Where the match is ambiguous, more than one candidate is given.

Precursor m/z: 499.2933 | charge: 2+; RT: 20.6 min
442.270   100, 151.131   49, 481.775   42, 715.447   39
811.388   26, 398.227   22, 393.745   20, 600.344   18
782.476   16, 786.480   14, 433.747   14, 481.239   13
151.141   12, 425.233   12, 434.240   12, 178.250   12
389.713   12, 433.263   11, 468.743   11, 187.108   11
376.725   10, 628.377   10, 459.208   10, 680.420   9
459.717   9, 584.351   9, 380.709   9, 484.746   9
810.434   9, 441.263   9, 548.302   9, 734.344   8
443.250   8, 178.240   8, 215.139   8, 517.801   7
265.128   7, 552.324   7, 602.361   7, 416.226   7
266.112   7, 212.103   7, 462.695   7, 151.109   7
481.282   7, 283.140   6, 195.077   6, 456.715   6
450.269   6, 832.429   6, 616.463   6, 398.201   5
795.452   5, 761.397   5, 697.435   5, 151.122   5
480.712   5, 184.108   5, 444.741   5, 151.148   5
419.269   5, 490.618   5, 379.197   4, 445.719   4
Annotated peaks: 602.361 -> y5, 715.447 -> y6 +L, 786.480 -> y7 +A, 393.745 -> y7^2, 442.270 -> y8^2 +P, 212.103 -> b2 +NP, 283.140 -> b3 +A, 552.324 -> b5 +LR, 680.420 -> b6 +K, 795.452 -> b7 +D, 398.227 -> b7^2, 433.747 -> b8^2 +A, 584.351 -> y5-H2O, 697.435 -> y6-H2O, 433.263 -> y8-H2O^2, 195.077 -> b2-NH3, 265.128 -> b3-H2O, 266.112 -> b3-NH3, 379.197 -> b4-NH3, 389.713 -> b7-NH3^2, 425.233 -> b8-NH3^2, 184.108 -> a2
Likeliest peptide: NPALRKDAL - confident, 99%
Theoretical neutral mass: 996.5716 Da | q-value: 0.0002

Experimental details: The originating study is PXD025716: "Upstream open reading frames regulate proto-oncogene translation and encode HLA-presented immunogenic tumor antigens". Material from Homo sapiens was analysed. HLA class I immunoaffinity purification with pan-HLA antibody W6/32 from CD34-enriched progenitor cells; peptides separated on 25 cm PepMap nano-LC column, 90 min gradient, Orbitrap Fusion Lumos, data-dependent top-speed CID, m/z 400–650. Experimental condition: material: CD34-enriched hematopoietic progenitor cells from mobilized blood; clinical group: benign (no hematological malignancy); extract: HLA class I peptides (W6/32 immunoaffinity); method: nano-LC-MS/MS, Orbitrap Fusion Lumos, CID, positive. A protease was not used on the sample before the peptides were measured. Method used for fragmentation: CID.